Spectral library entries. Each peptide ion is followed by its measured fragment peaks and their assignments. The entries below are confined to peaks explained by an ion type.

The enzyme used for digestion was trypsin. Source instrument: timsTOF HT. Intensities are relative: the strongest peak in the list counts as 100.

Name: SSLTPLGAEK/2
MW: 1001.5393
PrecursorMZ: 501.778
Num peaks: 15
270.145 3 b3-18
339.203 2 int(PLGA)
347.189 3 y3
371.194 5 b4-18
389.205 7 b4
404.212 5 y4
414.744 1 y8^2+
517.295 5 y5
614.352 100 y6
697.387 2 y7-18
715.398 55 y7
810.475 11 y8-18
828.482 24 y8
897.509 5 y9-18
915.516 3 y9
Posterior probability: 99%

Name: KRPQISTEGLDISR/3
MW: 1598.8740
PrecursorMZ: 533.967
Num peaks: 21
355.724 3 b6^2+
375.237 3 y3
397.236 3 b7-18^2+
397.741 3 b7-18^2+ M+1
470.767 2 b8^2+
490.263 22 y4
527.960 7 p-18^3+
547.303 2 b10-17^2+
555.823 5 b10^2+
595.405 4 a5
603.347 7 y5
623.402 6 b5
660.370 23 y6
710.423 4 b6
789.409 14 y7
811.466 6 b7
890.458 12 y8
922.501 4 b8-18
977.483 6 y9
997.544 15 b9
1599.883 100 p
Posterior probability: 99%